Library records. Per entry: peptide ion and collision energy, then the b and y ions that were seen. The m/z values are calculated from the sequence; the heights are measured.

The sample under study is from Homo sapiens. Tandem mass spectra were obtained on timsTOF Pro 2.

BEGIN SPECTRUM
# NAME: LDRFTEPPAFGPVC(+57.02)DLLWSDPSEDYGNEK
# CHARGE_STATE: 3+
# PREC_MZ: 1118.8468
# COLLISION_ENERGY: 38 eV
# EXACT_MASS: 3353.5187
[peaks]
	725.310 -> I=66 [y6]
	762.378 -> I=47 [b6]
	908.440 -> I=72 [b16^2+]
	964.982 -> I=51 [b17^2+]
	1027.521 -> I=64 [b9]
	1038.438 -> I=57 [y9]
	1058.022 -> I=78 [b18^2+]
	1101.538 -> I=35 [b19^2+]
	1153.464 -> I=41 [y10]
	1159.052 -> I=47 [b20^2+]
	1174.589 -> I=41 [b10]
	1240.496 -> I=46 [y11]
	1297.081 -> I=62 [y23^2+]
	1315.615 -> I=100 [b23^2+]
END SPECTRUM

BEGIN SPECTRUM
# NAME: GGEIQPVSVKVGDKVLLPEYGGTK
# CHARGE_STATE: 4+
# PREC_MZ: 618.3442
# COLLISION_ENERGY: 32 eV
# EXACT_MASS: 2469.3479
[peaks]
	244.093 -> I=41 [b3]
	357.177 -> I=35 [b4]
	362.203 -> I=34 [y4]
	376.185 -> I=100 [y7^2+]
	525.267 -> I=50 [y5]
	538.803 -> I=100 [y10^2+]
	602.850 -> I=42 [y11^2+]
	654.309 -> I=14 [y6]
	660.364 -> I=40 [y12^2+]
	697.886 -> I=60 [b14^2+]
	751.362 -> I=90 [y7]
	768.389 -> I=33 [b8]
	802.456 -> I=31 [y15^2+]
	851.991 -> I=36 [y16^2+]
	860.504 -> I=31 [b17^2+]
	864.446 -> I=39 [y8]
	867.457 -> I=19 [b9]
	895.507 -> I=43 [y17^2+]
	977.530 -> I=25 [y9]
	993.567 -> I=31 [y19^2+]
	1057.596 -> I=37 [y20^2+]
	1076.599 -> I=31 [y10]
	1204.694 -> I=25 [y11]
	1475.810 -> I=33 [y14]
END SPECTRUM

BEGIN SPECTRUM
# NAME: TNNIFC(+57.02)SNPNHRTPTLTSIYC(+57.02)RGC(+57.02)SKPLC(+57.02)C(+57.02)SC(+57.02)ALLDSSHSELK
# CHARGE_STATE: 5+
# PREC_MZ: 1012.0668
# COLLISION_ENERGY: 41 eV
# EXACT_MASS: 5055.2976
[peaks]
	443.225 -> I=100 [b4]
	613.330 -> I=57 [y5]
	700.362 -> I=62 [y6]
	1015.505 -> I=53 [y9]
	1128.589 -> I=55 [y10]
END SPECTRUM

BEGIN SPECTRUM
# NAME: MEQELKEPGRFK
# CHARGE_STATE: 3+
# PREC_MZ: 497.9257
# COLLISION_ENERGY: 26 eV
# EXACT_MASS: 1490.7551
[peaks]
	261.090 -> I=38 [b2]
	302.682 -> I=77 [y5^2+]
	389.149 -> I=25 [b3]
	431.251 -> I=63 [y7^2+]
	444.710 -> I=45 [b7^2+]
	487.793 -> I=49 [y8^2+]
	507.304 -> I=35 [y4]
	518.192 -> I=33 [b4]
	552.314 -> I=49 [y9^2+]
	604.357 -> I=73 [y5]
	616.343 -> I=50 [y10^2+]
	680.865 -> I=100 [y11^2+]
	733.399 -> I=38 [y6]
	759.371 -> I=45 [b6]
	861.494 -> I=34 [y7]
	888.413 -> I=15 [b7]
	1103.621 -> I=33 [y9]
END SPECTRUM

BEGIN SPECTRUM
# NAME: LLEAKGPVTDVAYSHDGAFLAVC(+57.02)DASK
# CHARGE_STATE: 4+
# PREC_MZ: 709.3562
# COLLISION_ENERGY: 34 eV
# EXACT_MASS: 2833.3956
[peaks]
	227.175 -> I=32 [b2]
	290.623 -> I=38 [y5^2+]
	340.158 -> I=37 [y6^2+]
	355.216 -> I=14 [b7^2+]
	356.218 -> I=42 [b3]
	375.676 -> I=28 [y7^2+]
	404.750 -> I=43 [b8^2+]
	420.209 -> I=23 [y4]
	427.255 -> I=23 [b4]
	432.218 -> I=42 [y8^2+]
	512.787 -> I=31 [b10^2+]
	541.271 -> I=23 [y10^2+]
	555.350 -> I=19 [b5]
	562.322 -> I=27 [b11^2+]
	580.240 -> I=80 [y5]
	612.372 -> I=35 [b6]
	679.308 -> I=44 [y6]
	679.372 -> I=17 [b13^2+]
	695.825 -> I=21 [y13^2+]
	709.424 -> I=25 [b7]
	739.341 -> I=20 [y14^2+]
	750.345 -> I=100 [y7]
	808.493 -> I=25 [b8]
	820.872 -> I=30 [y15^2+]
	848.931 -> I=27 [b16^2+]
	856.391 -> I=32 [y16^2+]
	863.429 -> I=22 [y8]
	877.441 -> I=35 [b17^2+]
	905.925 -> I=48 [y17^2+]
	909.540 -> I=20 [b9]
	912.960 -> I=83 [b18^2+]
	963.439 -> I=15 [y18^2+]
	986.494 -> I=60 [b19^2+]
	1010.498 -> I=21 [y9]
	1013.962 -> I=32 [y19^2+]
	1024.567 -> I=54 [b10]
	1043.036 -> I=65 [b20^2+]
	1063.497 -> I=21 [y20^2+]
	1078.555 -> I=28 [b21^2+]
	1081.535 -> I=23 [y10]
	1123.636 -> I=17 [b11]
	1138.556 -> I=15 [y11]
	1140.534 -> I=21 [y22^2+]
	1253.583 -> I=12 [y12]
	1444.768 -> I=19 [b14]
	1640.737 -> I=23 [y15]
END SPECTRUM

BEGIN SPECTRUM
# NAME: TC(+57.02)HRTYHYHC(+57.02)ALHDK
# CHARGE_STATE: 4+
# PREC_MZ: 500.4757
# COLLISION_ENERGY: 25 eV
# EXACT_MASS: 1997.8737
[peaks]
	262.086 -> I=57 [b2]
	372.179 -> I=83 [y6^2+]
	399.199 -> I=38 [y3]
	440.708 -> I=91 [y7^2+]
	512.283 -> I=52 [y4]
	522.240 -> I=99 [y8^2+]
	583.320 -> I=20 [y5]
	743.350 -> I=8 [y6]
	744.306 -> I=24 [b11^2+]
	800.848 -> I=100 [b12^2+]
	819.357 -> I=82 [b6]
	880.409 -> I=54 [y7]
	1043.473 -> I=40 [y8]
	1119.479 -> I=95 [b8]
END SPECTRUM

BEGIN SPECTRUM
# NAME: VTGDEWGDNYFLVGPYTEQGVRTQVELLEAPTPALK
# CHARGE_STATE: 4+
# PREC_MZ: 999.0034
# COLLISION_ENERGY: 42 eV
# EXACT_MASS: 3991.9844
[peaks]
	428.287 -> I=79 [y4]
	502.214 -> I=52 [b5]
	529.334 -> I=16 [y5]
	626.387 -> I=100 [y6]
	688.294 -> I=62 [b6]
	697.424 -> I=87 [y7]
	826.467 -> I=47 [y8]
	833.480 -> I=75 [y15^2+]
	860.342 -> I=41 [b8]
	939.551 -> I=51 [y9]
	974.385 -> I=38 [b9]
	1040.076 -> I=62 [y19^2+]
	1052.635 -> I=31 [y10]
	1090.600 -> I=59 [y20^2+]
	1137.448 -> I=70 [b10]
	1172.131 -> I=23 [y21^2+]
	1181.678 -> I=8 [y11]
	1220.658 -> I=74 [y22^2+]
	1249.168 -> I=82 [y23^2+]
	1284.517 -> I=50 [b11]
	1298.703 -> I=47 [y24^2+]
	1355.245 -> I=56 [y25^2+]
	1357.130 -> I=54 [b24^2+]
	1397.601 -> I=26 [b12]
	1471.186 -> I=32 [b26^2+]
	1496.669 -> I=8 [b13]
	1553.691 -> I=17 [b14]
	1648.791 -> I=44 [b29^2+]
END SPECTRUM

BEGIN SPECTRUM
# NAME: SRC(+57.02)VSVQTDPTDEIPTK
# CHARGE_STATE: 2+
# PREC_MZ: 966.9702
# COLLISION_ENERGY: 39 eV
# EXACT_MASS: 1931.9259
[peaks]
	345.213 -> I=100 [y3]
	587.340 -> I=34 [y5]
	900.467 -> I=57 [y8]
	1033.473 -> I=72 [b9]
	1430.701 -> I=11 [y13]
END SPECTRUM

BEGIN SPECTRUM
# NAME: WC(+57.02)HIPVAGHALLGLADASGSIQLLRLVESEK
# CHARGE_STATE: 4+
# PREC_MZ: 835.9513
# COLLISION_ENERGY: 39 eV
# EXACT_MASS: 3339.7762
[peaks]
	347.117 -> I=67 [b2]
	363.187 -> I=65 [y3]
	484.176 -> I=73 [b3]
	492.230 -> I=99 [y4]
	529.753 -> I=89 [b9^2+]
	565.272 -> I=85 [b10^2+]
	597.260 -> I=61 [b4]
	621.814 -> I=71 [b11^2+]
	678.356 -> I=43 [b12^2+]
	706.866 -> I=25 [b13^2+]
	736.428 -> I=68 [y13^2+]
	779.944 -> I=86 [y14^2+]
	793.381 -> I=32 [b6]
	798.927 -> I=7 [b15^2+]
	856.440 -> I=100 [b16^2+]
	860.484 -> I=36 [y7]
	872.976 -> I=66 [y16^2+]
	891.959 -> I=18 [b17^2+]
	908.494 -> I=73 [y17^2+]
	921.440 -> I=37 [b8]
	935.475 -> I=47 [b18^2+]
	993.547 -> I=79 [y19^2+]
	1050.089 -> I=18 [y20^2+]
	1058.499 -> I=44 [b9]
	1106.631 -> I=53 [y21^2+]
	1128.073 -> I=64 [b22^2+]
	1142.150 -> I=49 [y22^2+]
	1327.794 -> I=62 [y11]
	1372.769 -> I=40 [y27^2+]
END SPECTRUM

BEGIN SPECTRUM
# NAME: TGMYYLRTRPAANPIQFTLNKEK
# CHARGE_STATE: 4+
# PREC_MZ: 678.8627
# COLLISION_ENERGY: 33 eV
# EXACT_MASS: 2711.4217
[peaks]
	366.716 -> I=12 [y6^2+]
	404.250 -> I=10 [y3]
	440.250 -> I=10 [y7^2+]
	504.280 -> I=13 [y8^2+]
	518.293 -> I=13 [y4]
	571.792 -> I=10 [b9^2+]
	609.348 -> I=6 [y10^2+]
	616.244 -> I=2 [b5]
	631.377 -> I=11 [y5]
	655.837 -> I=8 [b11^2+]
	691.356 -> I=9 [b12^2+]
	732.425 -> I=20 [y6]
	748.377 -> I=100 [b13^2+]
	796.904 -> I=7 [b14^2+]
	853.446 -> I=17 [b15^2+]
	879.493 -> I=16 [y7]
	917.475 -> I=12 [b16^2+]
	991.009 -> I=8 [b17^2+]
	992.558 -> I=7 [y17^2+]
	1007.552 -> I=33 [y8]
	1120.636 -> I=6 [y9]
	1155.097 -> I=10 [b20^2+]
END SPECTRUM

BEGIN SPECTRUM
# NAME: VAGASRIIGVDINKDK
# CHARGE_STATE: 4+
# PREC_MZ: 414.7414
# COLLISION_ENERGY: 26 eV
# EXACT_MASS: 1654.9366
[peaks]
	262.140 -> I=48 [y2]
	309.184 -> I=41 [y5^2+]
	390.235 -> I=50 [y3]
	504.278 -> I=45 [y4]
	542.305 -> I=53 [b6]
	617.362 -> I=51 [y5]
	655.389 -> I=100 [b7]
	679.394 -> I=40 [y12^2+]
	714.912 -> I=45 [y13^2+]
	732.389 -> I=49 [y6]
	743.423 -> I=61 [y14^2+]
	825.494 -> I=39 [b9]
	831.457 -> I=18 [y7]
	888.479 -> I=46 [y8]
	1039.589 -> I=22 [b11]
	1114.647 -> I=33 [y10]
END SPECTRUM